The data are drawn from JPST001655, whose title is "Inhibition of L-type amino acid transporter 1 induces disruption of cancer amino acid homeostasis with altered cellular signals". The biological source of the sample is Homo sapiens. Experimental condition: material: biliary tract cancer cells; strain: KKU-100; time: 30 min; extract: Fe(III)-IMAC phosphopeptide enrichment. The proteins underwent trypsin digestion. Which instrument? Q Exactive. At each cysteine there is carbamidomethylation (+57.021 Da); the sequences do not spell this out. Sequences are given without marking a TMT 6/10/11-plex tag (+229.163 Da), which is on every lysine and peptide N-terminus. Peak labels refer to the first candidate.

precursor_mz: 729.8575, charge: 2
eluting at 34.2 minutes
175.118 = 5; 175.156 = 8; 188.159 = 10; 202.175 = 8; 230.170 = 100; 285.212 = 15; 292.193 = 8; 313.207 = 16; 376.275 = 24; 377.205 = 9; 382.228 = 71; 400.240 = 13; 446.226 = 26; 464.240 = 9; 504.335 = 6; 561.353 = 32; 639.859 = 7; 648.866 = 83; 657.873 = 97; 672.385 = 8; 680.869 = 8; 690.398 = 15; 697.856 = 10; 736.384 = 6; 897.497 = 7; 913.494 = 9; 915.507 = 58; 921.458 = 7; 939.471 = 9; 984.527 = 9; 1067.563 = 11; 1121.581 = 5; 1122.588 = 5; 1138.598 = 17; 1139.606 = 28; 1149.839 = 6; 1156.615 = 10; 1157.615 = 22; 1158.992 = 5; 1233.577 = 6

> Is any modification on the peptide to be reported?
Yes, the peptide carries oxidation on M1 and phosphorylation on S2.

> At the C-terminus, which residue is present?
K, that is, lysine.

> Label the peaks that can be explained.
376.275 (y1) | 504.335 (y2) | 561.353 (y3) | 690.398 (y4) | 915.507 (y6) | 377.205 (b1) | 672.385 (y4-H2O) | 897.497 (y6-H2O) | 984.527 (y7-H3PO4) | 446.226 (b2-H3PO4) | 680.869 (precursor-H3PO4++) | 697.856 (precursor-CH4SO++) | 230.170 (tag ion)

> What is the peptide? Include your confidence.
M[+15.9949]S[+79.9663]PQEGQK
Confidence: 99%

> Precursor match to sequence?
Referenced to the computed m/z of 729.8568, the error is +0.9 ppm.